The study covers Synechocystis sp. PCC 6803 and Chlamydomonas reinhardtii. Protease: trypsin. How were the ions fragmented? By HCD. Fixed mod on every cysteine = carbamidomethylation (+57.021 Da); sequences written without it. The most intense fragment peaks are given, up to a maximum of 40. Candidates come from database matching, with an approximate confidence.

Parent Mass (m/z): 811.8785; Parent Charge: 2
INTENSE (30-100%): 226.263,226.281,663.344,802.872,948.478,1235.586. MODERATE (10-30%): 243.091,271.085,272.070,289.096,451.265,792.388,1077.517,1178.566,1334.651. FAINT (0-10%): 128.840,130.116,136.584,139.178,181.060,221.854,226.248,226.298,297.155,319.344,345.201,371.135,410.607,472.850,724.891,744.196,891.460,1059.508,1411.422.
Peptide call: QCVGTEGVEPDYIR
Reliability: 99%
Alternative assignments: -
Modifications: only the fixed ones; Elemental formula: C68H107N19O25S; Calculated mass: 1621.7406 Da; Precursor mass error: +1.1 ppm; Intensity explained: 56%; Backbone bonds with an ion: 9 of 13; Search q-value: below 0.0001; Source protein: Uncharacterized protein (CHLRE_12g494100v5, A0A2K3D1T9); Location: 795-808; Species: Chlamydomonas reinhardtii; Observed mass: 1621.742 Da
What each peak is:
m/z 271.085: b2-H2O
m/z 272.070: b2-NH3
m/z 289.096: b2
m/z 371.135: b3-NH3
m/z 451.265: y3
m/z 663.344: y5
m/z 792.388: y6
m/z 802.872: prec-H2O^2
m/z 891.460: y7
m/z 948.478: y8
m/z 1059.508: y9-H2O
m/z 1077.517: y9
m/z 1178.566: y10
m/z 1235.586: y11
m/z 1334.651: y12